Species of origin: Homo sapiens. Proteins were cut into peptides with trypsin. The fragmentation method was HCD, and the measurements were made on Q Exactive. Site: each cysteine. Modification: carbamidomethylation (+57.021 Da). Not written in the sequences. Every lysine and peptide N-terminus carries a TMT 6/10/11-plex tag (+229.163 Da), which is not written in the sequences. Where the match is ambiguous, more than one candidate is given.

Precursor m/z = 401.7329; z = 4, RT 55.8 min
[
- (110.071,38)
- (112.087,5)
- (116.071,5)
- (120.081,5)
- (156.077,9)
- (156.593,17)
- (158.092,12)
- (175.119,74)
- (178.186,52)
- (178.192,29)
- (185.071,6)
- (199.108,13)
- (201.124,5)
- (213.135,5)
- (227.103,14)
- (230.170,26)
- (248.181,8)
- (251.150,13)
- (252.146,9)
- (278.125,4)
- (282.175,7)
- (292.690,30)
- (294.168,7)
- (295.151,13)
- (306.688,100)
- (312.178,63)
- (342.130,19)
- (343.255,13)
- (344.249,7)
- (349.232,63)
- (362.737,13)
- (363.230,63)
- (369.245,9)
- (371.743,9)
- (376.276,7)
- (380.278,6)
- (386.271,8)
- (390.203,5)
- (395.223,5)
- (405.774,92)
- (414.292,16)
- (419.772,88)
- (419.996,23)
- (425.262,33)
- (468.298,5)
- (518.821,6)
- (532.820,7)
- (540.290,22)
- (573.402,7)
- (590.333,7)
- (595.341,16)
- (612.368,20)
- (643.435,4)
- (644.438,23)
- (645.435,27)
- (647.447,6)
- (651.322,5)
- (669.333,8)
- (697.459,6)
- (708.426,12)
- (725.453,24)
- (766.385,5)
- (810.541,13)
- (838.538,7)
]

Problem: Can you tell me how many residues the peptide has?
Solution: The peptide is 11 residues long.

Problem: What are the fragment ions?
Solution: 110.07 = immonium H, 112.09 = immonium R-NH3, 156.59 = y2²⁺, 158.09 = y1-NH3, 175.12 = y1, 199.11 = int PE-CO, 213.14 = y3²⁺, 227.10 = int PE, 230.17 = intact tag, 251.15 = int LH, 294.17 = y2-H2O, 295.15 = y2-NH3, 306.69 = b3²⁺, 312.18 = y2, 342.13 = int PED, 363.23 = b4²⁺, 386.27 = b1, 419.77 = b5²⁺, 425.26 = y3, 468.30 = b6²⁺, 532.82 = b7²⁺, 540.29 = y4, 590.33 = b8²⁺, 595.34 = b3-NH3, 612.37 = b3, 651.32 = y5-H2O, 669.33 = y5, 697.46 = a4, 708.43 = b4-NH3, 725.45 = b4, 766.39 = y6, 810.54 = a5, 838.54 = b5

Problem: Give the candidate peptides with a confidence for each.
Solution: RPELIPEDLHR
Probability correct: 0.99

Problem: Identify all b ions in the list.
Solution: b1, b3, b4, b5, b6, b7 and b8.